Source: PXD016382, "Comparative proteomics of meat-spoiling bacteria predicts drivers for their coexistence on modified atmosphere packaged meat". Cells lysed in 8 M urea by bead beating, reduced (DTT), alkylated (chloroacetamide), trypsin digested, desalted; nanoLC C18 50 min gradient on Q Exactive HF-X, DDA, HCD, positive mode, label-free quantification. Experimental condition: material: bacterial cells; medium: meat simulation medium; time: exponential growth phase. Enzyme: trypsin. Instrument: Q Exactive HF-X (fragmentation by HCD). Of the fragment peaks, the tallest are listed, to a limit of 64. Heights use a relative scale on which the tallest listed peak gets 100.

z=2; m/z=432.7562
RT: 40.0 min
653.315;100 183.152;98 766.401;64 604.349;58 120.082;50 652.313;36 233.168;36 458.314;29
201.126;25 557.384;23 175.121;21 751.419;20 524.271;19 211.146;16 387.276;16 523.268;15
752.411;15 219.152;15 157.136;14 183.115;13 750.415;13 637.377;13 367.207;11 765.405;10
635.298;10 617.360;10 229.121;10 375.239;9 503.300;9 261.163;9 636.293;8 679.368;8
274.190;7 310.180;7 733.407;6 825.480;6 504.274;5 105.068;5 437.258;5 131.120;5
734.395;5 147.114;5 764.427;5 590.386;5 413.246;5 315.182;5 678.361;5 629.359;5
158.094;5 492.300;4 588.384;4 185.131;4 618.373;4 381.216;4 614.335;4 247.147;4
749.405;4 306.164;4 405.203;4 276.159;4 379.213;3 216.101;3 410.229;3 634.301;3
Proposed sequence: LFTQSLR (confidence 99%)
Modified residues: none
Molecular formula: C39H65N11O11
Precursor error: +13.1 ppm
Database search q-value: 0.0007
Residues whose order the peaks leave open: S5-L6
Fragment matches:
ion	m/z
y(1)	175.12
y(3)	375.24
y(4)	503.30
y(5)	604.35
y(6)	751.42
b(2)	261.16
y(1)-NH3	158.09
y(6)-H2O	733.41
y(6)-NH3	734.40
y(6)-H2O^2+	367.21
a(2)	233.17
immonium F	120.08
Likely co-fragmented peptide: SQEQPVHIFGR/3 at m/z 433.23, with b(2) 216.10, y(3) 379.21, y(4) 492.30, y(5) 629.36, y(7) 825.48